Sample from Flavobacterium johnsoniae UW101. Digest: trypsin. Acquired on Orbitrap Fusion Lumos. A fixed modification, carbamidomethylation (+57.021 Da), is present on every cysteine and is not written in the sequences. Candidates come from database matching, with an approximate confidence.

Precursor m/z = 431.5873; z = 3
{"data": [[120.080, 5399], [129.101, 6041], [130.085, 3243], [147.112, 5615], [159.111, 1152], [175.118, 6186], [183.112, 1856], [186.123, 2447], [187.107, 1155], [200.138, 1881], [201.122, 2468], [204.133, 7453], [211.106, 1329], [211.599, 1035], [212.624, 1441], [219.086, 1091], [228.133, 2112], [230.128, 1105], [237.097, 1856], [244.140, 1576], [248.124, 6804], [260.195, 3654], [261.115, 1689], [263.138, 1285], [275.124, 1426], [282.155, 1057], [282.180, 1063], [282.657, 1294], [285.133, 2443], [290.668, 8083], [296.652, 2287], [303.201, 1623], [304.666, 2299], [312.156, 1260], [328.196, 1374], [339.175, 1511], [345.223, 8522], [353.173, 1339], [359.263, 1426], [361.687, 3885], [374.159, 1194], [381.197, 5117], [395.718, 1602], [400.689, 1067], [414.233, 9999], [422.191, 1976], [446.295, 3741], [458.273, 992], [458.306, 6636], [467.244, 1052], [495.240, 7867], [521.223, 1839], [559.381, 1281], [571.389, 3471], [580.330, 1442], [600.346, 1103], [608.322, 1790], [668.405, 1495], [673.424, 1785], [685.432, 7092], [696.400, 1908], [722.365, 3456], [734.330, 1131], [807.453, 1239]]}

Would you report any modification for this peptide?
The answer is no.

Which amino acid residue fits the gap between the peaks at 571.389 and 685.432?
Between the peaks lies a gap of 114.043, matching asparagine (N), for which the residue mass is 114.043.

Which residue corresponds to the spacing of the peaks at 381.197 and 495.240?
The separation is 114.043, consistent with asparagine (N) at residue mass 114.043.

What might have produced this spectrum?
SRHNINLLGLR
Match probability: 99%

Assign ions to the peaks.
y1: 175.118
y3: 345.223
y4: 458.306
y5: 571.389
y6: 685.432
b2: 244.140
b3: 381.197
b4: 495.240
b4²⁺: 248.124
b5: 608.322
b5²⁺: 304.666
b6: 722.365
b6²⁺: 361.687
y3-NH3: 328.196
y6-NH3: 668.405
b6-NH3²⁺: 353.173
a4: 467.244
a5: 580.330

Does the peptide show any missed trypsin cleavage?
1 skipped, after R2.